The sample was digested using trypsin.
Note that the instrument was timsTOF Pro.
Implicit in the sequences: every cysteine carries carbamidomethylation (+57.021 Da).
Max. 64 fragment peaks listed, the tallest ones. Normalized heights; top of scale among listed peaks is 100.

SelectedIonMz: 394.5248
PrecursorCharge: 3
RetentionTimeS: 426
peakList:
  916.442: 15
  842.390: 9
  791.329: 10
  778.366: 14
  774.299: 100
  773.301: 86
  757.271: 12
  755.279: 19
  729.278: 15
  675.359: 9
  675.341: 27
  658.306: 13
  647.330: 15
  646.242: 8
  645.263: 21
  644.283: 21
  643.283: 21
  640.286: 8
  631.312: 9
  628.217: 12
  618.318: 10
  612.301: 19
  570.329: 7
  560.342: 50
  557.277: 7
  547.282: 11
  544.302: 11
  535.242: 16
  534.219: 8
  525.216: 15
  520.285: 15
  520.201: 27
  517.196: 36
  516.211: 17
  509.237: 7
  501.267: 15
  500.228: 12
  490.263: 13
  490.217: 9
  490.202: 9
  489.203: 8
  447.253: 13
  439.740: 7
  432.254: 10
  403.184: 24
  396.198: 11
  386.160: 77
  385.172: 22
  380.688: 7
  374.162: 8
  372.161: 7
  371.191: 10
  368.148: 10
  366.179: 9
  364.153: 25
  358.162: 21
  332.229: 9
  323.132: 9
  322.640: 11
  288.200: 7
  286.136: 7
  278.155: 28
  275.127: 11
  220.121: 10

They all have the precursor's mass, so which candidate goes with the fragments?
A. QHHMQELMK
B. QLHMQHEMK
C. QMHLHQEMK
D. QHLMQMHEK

A, namely QHHMQELMK. b and y ions that find a matching peak: 6 for A, 1 for B, 1 for C and 2 for D.

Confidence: very high
Ion assignments: {"278.16": "y2", "520.29": "y4", "916.44": "y7", "403.18": "b3", "534.22": "b4", "791.33": "b6", "631.31": "y5-NH3", "385.17": "b3-H2O", "386.16": "b3-NH3", "516.21": "b4-H2O", "517.20": "b4-NH3", "644.28": "b5-H2O", "645.26": "b5-NH3", "322.64": "b5-H2O++", "323.13": "b5-NH3++", "774.30": "b6-NH3", "275.13": "internal HH", "371.19": "internal QEL"}